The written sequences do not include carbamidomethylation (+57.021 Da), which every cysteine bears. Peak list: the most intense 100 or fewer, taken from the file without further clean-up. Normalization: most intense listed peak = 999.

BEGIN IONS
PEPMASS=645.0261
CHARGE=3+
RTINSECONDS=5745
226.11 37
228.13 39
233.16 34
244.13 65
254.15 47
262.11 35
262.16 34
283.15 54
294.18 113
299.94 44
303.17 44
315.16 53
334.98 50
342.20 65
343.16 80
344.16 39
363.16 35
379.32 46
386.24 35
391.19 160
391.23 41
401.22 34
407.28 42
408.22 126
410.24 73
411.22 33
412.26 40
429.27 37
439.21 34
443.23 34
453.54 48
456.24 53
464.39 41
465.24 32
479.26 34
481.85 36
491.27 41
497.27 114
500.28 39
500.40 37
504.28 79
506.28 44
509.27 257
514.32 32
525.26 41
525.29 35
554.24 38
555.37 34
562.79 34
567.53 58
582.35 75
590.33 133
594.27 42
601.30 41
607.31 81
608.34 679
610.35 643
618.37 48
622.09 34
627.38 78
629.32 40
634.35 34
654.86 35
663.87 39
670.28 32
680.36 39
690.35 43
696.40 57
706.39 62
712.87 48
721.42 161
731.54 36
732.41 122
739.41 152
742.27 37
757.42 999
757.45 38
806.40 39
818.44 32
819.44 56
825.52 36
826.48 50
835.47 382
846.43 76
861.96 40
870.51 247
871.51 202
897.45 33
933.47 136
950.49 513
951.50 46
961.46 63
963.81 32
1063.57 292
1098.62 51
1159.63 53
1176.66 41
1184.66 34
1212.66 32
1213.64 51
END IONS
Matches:
- KDPVGLFLLDNIVTNFK: 99%
Theoretical neutral mass: 1932.0720 Da
Precursor mass error: -8.1 ppm
Matched intensity: 67%
Bonds covered: 12 of 16
Precursor neutral mass: 1932.056 Da
Residues whose order the peaks leave open: K1-D2, P3-G5, F16-K17
Identified fragments: 294.18 = y2 | 408.22 = y3 | 509.27 = y4 | 608.34 = y5 | 721.42 = y6 | 835.47 = y7 | 950.49 = y8 | 1063.57 = y9 | 1176.66 = y10 | 244.13 = b2 | 497.27 = b5 | 610.35 = b6 | 757.42 = b7 | 870.51 = b8 | 1098.62 = b10 | 1212.66 = b11 | 391.19 = y3-NH3 | 491.27 = y4-H2O | 590.33 = y5-H2O | 818.44 = y7-NH3 | 933.47 = y8-NH3 | 1159.63 = y10-NH3 | 479.26 = b5-H2O | 739.41 = b7-H2O | 654.86 = b12-NH3++ | 1184.66 = a11 | 254.15 = internal-PVG | 315.16 = internal-VTN | 342.20 = internal-LLD | 343.16 = internal-LDN | 456.24 = internal-LLDN | 344.16 = internal-LDN M+1 | 871.51 = b8 M+1

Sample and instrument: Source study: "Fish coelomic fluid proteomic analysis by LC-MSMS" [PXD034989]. Digested with trypsin. The mass spectrometer used for acquisition was timsTOF Pro.